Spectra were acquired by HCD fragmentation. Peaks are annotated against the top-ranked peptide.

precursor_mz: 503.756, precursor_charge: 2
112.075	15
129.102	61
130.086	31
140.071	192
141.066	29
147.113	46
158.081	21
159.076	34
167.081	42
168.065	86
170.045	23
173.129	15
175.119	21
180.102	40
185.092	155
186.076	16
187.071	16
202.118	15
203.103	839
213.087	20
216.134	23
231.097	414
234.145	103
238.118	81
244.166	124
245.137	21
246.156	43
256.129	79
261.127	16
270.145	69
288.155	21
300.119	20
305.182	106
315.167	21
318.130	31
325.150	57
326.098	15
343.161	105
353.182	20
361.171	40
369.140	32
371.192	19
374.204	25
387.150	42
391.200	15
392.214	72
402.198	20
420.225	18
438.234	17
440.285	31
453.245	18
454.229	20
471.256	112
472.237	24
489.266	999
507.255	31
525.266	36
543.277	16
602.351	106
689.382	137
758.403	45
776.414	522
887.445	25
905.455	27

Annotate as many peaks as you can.
489.266 = y5+; 203.103 = a2+; 776.414 = y8+; 231.097 = b2+; 185.092 = int PS; 689.382 = y7+; 471.256 = y5-H2O+; 602.351 = y6+; 305.182 = y3+; 343.161 = int PSAS; 234.145 = y2+; 238.118 = int PSA-H2O; 256.129 = int PSA; 392.214 = y4+; 129.102 = y1-H2O+; 147.113 = y1+; 758.403 = y8-H2O+; 387.150 = b4-H2O+; 167.081 = int PS-H2O; 159.076 = int SA; 318.130 = b3+; 130.086 = y1-NH3+; 141.066 = int SA-H2O; 905.455 = y9+; 374.204 = y4-H2O+; 887.445 = y9-H2O+; 472.237 = y5-NH3+; 216.134 = y2-H2O+; 288.155 = y3-NH3+; 245.137 = y5++; 213.087 = b2-H2O+; 300.119 = b3-H2O+

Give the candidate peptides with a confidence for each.
TESSLPSASK
Confidence: near certain, 99%
Close rivals: none

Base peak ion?
m/z 489.266: y5+, the last 5 residues (PSASK), charge 1+.

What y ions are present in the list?
y1, y2, y3, y4, y5, y6, y7, y8 and y9.

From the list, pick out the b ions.
b2 and b3.